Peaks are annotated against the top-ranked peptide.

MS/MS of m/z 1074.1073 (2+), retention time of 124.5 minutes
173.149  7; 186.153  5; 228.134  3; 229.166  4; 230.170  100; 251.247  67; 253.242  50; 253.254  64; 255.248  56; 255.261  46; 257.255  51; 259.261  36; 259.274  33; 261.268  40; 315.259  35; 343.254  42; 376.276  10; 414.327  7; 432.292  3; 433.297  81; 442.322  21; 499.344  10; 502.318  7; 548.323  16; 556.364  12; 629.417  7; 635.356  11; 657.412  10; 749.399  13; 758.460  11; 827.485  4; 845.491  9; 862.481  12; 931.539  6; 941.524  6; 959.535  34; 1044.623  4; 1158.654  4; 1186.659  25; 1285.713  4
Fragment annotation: [(376.276, "y(1)"), (433.297, "y(2)"), (548.323, "y(3)"), (635.356, "y(4)"), (749.399, "y(5)"), (862.481, "y(6)"), (343.254, "b(1)"), (442.322, "b(2)"), (499.344, "b(3)"), (556.364, "b(4)"), (657.412, "b(5)"), (758.460, "b(6)"), (845.491, "b(7)"), (959.535, "b(8)"), (1186.659, "b(10)"), (827.485, "b(7)-H2O"), (941.524, "b(8)-H2O"), (315.259, "a(1)"), (414.327, "a(2)"), (629.417, "a(5)"), (931.539, "a(8)"), (230.170, "cleaved tag")]
Assignment: [+229.1629]-IVGGTTSNINVLNSN[+0.9840]GK[+229.1629] [high]
Modifications: a TMT 6/10/11-plex tag on the N-terminus, deamidation on N15 and a TMT 6/10/11-plex tag on K17; Calculated mass: 2146.1999 Da; Taxon: Mytilus galloprovincialis; Observed mass: 2146.200 Da; Order taken from the database: I9-N10

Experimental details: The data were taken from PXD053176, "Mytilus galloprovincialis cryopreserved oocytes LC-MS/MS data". Biological source: Mytilus galloprovincialis. Peptides were generated by digestion with trypsin. Data acquired on LTQ Orbitrap Elite.